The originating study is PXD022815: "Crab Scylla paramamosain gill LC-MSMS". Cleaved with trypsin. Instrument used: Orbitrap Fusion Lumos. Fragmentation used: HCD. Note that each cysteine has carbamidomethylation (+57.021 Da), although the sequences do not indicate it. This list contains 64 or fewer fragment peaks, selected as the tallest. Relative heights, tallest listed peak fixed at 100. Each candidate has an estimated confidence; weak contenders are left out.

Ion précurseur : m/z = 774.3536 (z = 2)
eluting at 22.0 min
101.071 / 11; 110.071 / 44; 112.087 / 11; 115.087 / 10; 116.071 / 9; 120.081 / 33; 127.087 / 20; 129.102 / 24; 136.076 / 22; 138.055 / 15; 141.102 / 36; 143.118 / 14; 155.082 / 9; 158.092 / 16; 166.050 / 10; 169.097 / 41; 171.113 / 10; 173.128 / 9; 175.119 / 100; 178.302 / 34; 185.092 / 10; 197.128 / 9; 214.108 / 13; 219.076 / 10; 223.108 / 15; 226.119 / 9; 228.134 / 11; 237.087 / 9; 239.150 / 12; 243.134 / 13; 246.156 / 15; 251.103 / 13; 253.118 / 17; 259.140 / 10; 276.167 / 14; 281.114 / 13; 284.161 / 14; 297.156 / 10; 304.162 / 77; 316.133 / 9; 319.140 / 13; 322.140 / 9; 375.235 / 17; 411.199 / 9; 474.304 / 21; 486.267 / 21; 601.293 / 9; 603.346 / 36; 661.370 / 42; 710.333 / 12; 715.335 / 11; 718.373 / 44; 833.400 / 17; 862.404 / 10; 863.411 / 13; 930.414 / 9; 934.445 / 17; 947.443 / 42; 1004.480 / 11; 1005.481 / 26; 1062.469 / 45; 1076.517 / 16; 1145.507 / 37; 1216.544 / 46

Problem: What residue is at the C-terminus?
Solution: R = arginine.

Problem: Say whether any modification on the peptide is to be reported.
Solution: Yes, oxidation on M5.

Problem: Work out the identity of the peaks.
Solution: 175.119 y(1), 276.167 y(2), 375.235 y(3), 474.304 y(4), 603.346 y(5), 718.373 y(6), 833.400 y(7), 947.443 y(8), 1062.469 y(9), 171.113 b(2), 158.092 y(1)-NH3, 259.140 y(2)-NH3, 930.414 y(8)-NH3, 1145.507 y(10)-CH4SO, 1216.544 y(11)-CH4SO, 143.118 a(2), 316.133 internal PAM(ox), 112.087 immonium R-NH3

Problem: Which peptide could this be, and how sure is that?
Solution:
- GLPAM(ox)DNDDEVVTR | 99%